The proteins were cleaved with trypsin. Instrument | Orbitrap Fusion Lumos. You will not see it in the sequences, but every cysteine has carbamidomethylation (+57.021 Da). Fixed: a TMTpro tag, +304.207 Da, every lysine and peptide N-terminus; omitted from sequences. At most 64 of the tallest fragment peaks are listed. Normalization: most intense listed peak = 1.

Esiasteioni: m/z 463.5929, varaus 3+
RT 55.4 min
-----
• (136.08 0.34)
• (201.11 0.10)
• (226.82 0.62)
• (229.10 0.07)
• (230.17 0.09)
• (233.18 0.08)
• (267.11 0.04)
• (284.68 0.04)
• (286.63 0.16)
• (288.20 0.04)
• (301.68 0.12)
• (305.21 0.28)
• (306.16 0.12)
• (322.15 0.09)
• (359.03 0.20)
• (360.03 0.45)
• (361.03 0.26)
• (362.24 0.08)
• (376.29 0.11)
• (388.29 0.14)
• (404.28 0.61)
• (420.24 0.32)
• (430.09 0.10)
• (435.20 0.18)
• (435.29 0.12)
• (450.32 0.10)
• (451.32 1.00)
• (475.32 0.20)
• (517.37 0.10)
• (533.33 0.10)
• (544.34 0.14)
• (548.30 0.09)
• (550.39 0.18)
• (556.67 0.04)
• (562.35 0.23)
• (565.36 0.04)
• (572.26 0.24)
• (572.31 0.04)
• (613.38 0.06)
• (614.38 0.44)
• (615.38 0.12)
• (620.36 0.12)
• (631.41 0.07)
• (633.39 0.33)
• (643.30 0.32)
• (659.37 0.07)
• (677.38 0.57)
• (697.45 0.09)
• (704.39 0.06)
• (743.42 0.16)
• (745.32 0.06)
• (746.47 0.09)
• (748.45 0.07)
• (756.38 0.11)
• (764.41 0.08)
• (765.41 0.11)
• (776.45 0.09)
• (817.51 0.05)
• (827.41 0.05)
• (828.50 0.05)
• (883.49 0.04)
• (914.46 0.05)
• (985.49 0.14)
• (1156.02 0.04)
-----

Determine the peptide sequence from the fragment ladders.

From precursor m/z 463.5929 and charge 3+, the neutral mass comes to 1387.757 Da.

y-ion series, C-terminus onward, starting at 19.018 (water plus a proton):
y2 306.16: +287.14 = possibly M + R, or T + W (order not shown)
y3 435.20: +129.04 = E
y4 572.26: +137.06 = H
y5 643.30: +71.04 = A
y6 756.38: +113.08 = L/I
y7 827.41: +71.03 = A
y8 914.46: +87.05 = S
y9 985.49: +71.03 = A
Subtracting the last y ion from MH+: 403.27 = V with the terminal +304.21

b series from the N-terminal end, starting value H+ (1.007):
b1 404.28: +403.27 = V with the terminal +304.21
b2 475.32: +71.04 = A
b3 562.35: +87.03 = S
b4 633.39: +71.04 = A
b5 746.47: +113.08 = L/I
b6 817.51: +71.04 = A

Putting the steps together: VASALAHE<287.14>. This is not a full sequence. Each L may be isoleucine.

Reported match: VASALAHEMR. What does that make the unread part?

Gap 287.14 -> MR (287.142)
Peptide mass: 1387.757 Da (calculated).

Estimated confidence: 0.99
Explained peaks: y4++ = 286.63 | intact tag = 305.21 | y2 = 306.16 | y5++ = 322.15 | a1 = 376.29 | b1 = 404.28 | y3 = 435.20 | b2 = 475.32 | b3-H2O = 544.34 | b3 = 562.35 | y4 = 572.26 | b4-H2O = 615.38 | b4 = 633.39 | y5 = 643.30 | b5 = 746.47 | y6 = 756.38 | b6 = 817.51 | y7 = 827.41 | y8 = 914.46 | y9 = 985.49